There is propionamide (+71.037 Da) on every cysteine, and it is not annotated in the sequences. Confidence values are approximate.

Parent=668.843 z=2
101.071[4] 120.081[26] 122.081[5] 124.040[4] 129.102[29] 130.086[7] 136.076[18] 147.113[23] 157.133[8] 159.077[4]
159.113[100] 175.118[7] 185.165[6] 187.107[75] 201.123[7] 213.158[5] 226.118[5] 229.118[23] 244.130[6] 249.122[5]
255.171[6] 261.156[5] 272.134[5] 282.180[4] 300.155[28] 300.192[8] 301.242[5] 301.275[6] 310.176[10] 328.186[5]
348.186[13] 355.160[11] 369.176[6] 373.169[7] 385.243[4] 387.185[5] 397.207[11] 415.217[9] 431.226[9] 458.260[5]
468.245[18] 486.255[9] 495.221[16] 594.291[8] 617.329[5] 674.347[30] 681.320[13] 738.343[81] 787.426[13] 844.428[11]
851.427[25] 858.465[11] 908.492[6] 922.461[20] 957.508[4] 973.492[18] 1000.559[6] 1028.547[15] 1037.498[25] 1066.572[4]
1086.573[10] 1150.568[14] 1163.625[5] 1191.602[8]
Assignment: SVLDALGSVM[Oxidation]SNK
Estimated confidence: 99%
Could also be: none found
PTMs: oxidation on M10; Elemental formula: C55H97N15O21S; Calculated monoisotopic mass: 1335.6704 Da; Explained intensity: 76%; Cleavages seen: 11 of 12; Precursor neutral mass: 1335.671 Da; Stretches of unproven order: S1-V2
Fragment matches:
101.071[4] [?] 120.081[26] [?] 122.081[5] [?] 124.040[4] [?] 129.102[29] [y1-H2O] 130.086[7] [y1-NH3] 136.076[18] [?] 147.113[23] [y1] 157.133[8] [?] 159.077[4] [?]
159.113[100] [a2] 175.118[7] [?] 185.165[6] [int(VL-CO)] 187.107[75] [b2] 201.123[7] [int(LD-CO)] 213.158[5] [int(VL)] 226.118[5] [?] 229.118[23] [int(LD)] 244.130[6] [y2-NH3] 249.122[5] [?]
255.171[6] [?] 261.156[5] [y2] 272.134[5] [?] 282.180[4] [b3-H2O] 300.155[28] [int(LDA)] 300.192[8] [b3] 301.242[5] [?] 301.275[6] [?] 310.176[10] [?] 328.186[5] [int(VLD)]
348.186[13] [y3] 355.160[11] [?] 369.176[6] [?] 373.169[7] [?] 385.243[4] [?] 387.185[5] [?] 397.207[11] [b4-H2O] 415.217[9] [b4] 431.226[9] [y4-CH4SO] 458.260[5] [a5]
468.245[18] [b5-H2O] 486.255[9] [b5] 495.221[16] [y4] 594.291[8] [y5] 617.329[5] [?] 674.347[30] [y7-CH4SO] 681.320[13] [y6] 738.343[81] [y7] 787.426[13] [y8-CH4SO] 844.428[11] [?]
851.427[25] [y8] 858.465[11] [y9-CH4SO] 908.492[6] [?] 922.461[20] [y9] 957.508[4] [?] 973.492[18] [y10-CH4SO] 1000.559[6] [?] 1028.547[15] [?] 1037.498[25] [y10] 1066.572[4] [?]
1086.573[10] [y11-CH4SO] 1150.568[14] [y11] 1163.625[5] [?] 1191.602[8] [?]

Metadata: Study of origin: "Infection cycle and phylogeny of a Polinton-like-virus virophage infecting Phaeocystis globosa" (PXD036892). Recorded for this sample: method: Q Exactive HF. The protein sample was treated with trypsin for digestion. The experiment used HCD for fragmentation.